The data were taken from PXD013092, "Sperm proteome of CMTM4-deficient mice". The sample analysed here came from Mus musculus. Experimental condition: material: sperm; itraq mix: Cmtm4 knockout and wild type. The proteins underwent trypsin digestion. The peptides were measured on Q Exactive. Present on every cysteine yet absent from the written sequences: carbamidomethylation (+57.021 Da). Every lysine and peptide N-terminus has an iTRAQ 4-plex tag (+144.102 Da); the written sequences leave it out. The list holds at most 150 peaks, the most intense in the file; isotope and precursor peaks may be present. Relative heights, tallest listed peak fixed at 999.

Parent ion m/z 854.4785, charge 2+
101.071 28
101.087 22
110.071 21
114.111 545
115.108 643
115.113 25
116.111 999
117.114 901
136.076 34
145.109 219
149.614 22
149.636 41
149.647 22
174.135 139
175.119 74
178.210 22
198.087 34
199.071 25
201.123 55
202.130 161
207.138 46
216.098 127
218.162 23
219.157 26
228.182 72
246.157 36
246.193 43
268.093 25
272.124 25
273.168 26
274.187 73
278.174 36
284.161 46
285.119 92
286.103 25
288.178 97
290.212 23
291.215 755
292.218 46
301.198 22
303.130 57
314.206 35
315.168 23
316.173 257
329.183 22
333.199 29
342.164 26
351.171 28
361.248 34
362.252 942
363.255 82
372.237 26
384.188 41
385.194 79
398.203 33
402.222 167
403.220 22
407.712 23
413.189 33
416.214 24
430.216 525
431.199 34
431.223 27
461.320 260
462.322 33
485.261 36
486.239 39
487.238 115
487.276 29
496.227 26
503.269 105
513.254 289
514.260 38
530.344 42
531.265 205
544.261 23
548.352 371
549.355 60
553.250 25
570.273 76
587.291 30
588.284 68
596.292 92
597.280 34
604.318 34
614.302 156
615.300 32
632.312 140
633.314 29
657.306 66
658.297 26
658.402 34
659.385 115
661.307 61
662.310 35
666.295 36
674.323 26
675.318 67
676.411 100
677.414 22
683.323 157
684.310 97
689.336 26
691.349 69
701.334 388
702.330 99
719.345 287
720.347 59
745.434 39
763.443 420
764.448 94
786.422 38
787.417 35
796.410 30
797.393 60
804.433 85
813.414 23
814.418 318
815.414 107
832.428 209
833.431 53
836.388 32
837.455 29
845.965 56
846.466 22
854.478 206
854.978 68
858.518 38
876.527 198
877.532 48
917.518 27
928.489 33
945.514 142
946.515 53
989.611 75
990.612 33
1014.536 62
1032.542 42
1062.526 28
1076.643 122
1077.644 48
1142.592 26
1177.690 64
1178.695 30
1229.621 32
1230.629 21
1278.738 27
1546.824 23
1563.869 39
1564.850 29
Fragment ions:
y1 +K 291.215
y2 +A 362.252
y3 +V 461.320
y4 +S 548.352
y5 +Q 676.411
y6 +S 763.443
y7 +L 876.527
y8 +L 989.611
y9 +S 1076.643
y10 +T 1177.690
y11 +T 1278.738
b1 +G 202.130
b2 +N 316.173
b3 +N 430.216
b4 +T 531.265
b5 +T 632.312
b6 +S 719.345
b7 +L 832.428
b8 +L 945.514
b9 +S 1032.542
y1-17 274.187
y4-18 530.344
y5-18 658.402
y5-17 659.385
y6-18 745.434
y7-18 858.518
b3-17 413.189
b4-18 513.254
b5-18 614.302
b6-18 701.334
b7-18 814.418
b8-17 928.489
b9-18 1014.536
b10-18 1142.592
b11-18 1229.621
a1 174.135
a2 288.178
a3 402.222
a4 503.269
a5 604.318
a6 691.349
a7 804.433
a8 917.518
parent-17(2+) 845.965
parent(2+) 854.478
int. NT-18 198.087
int. SL 201.123
int. NT 216.098
int. SQS-18 285.119
int. SQS 303.130
int. SLL 314.206
int. QSV 315.168
int. LSQ 329.183
int. TTSL 403.220
int. LSQS 416.214
immonium Q 101.071
whole tag 145.109
reporter ion 114.111
reporter ion 115.108
reporter ion 115.113
reporter ion 116.111
reporter ion 117.114
y1 iso1 292.218
y2 iso1 363.255
b3 iso1 431.223
y3 iso1 462.322
b4-18 iso1 514.260
y4 iso1 549.355
b5-18 iso1 615.300
b5 iso1 633.314
y5 iso1 677.414
b6 iso1 720.347
y6 iso1 764.448
b7-18 iso1 815.414
b7 iso1 833.431
parent-17(2+) iso1 846.466
parent(2+) iso1 854.978
y7 iso1 877.532
b8 iso1 946.515
y8 iso1 990.612
y9 iso1 1077.644
y10 iso1 1178.695
b11-18 iso1 1230.629
Top candidate: GNNTTSLLSQSVAK [99%]
Modifications: only the fixed ones; Formula: C66[13C]6H126N20[15N]2O25; Calculated monoisotopic mass: 1706.9406 Da; Mass error: +1.1 ppm; Bonds covered: 13 of 13; Taxon: Mus musculus; Precursor neutral mass: 1706.942 Da